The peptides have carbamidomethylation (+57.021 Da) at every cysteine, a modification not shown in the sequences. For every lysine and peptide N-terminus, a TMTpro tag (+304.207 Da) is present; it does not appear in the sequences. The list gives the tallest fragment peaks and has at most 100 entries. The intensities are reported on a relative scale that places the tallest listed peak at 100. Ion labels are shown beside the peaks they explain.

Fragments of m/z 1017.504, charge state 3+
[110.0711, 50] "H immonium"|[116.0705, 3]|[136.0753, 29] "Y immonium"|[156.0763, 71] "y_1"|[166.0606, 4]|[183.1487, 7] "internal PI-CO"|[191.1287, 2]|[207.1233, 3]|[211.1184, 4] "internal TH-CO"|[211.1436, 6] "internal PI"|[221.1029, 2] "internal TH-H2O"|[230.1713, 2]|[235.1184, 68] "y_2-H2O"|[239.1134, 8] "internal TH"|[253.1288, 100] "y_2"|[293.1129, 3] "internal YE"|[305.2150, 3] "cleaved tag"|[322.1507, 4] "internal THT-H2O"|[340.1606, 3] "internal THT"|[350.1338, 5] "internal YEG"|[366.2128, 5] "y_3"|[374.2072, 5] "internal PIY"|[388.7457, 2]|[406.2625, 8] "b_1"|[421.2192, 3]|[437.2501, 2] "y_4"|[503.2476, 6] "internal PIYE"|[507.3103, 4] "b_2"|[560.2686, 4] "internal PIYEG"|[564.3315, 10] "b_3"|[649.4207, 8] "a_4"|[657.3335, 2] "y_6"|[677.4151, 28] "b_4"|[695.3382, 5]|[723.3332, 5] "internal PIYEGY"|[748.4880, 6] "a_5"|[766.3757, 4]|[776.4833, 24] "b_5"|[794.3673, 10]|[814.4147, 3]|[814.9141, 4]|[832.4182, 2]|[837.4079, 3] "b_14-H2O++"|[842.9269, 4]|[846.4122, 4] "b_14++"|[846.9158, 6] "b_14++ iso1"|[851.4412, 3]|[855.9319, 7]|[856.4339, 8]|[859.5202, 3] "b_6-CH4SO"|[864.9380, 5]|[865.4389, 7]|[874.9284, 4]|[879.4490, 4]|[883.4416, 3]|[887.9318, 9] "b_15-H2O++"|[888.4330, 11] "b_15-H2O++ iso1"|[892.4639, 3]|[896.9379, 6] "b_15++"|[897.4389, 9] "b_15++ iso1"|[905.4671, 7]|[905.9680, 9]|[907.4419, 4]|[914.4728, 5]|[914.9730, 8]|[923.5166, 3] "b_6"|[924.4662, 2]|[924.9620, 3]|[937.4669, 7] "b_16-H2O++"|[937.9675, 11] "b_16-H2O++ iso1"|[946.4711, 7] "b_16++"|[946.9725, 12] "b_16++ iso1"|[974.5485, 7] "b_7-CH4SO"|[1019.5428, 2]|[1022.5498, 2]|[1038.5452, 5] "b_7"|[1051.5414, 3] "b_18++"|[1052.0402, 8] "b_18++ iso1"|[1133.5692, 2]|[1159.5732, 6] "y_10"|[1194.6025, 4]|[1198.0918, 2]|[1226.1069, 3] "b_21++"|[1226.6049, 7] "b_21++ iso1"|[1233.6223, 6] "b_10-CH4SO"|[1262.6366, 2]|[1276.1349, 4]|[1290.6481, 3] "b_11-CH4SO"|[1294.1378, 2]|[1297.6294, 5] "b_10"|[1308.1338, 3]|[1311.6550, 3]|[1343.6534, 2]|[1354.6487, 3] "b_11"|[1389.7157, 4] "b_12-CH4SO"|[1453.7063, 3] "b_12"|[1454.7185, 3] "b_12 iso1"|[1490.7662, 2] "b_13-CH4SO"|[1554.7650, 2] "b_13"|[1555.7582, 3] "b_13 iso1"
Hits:
1. TTGIVM(ox)DSGDGVTHTVPIYEGYALPH	very high, 99%
PTMs: oxidation on M6
Matched intensity: 80%
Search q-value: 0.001
Termini: one end was not made by the enzyme
Order not fixed by the main ion series: S8-D10, P17-I18, Y19-E20

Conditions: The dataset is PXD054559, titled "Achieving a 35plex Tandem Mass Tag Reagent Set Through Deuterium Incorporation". Organism(s): Homo sapiens. The sample: material: cells. Cleaved with trypsin. Dissociation method: HCD.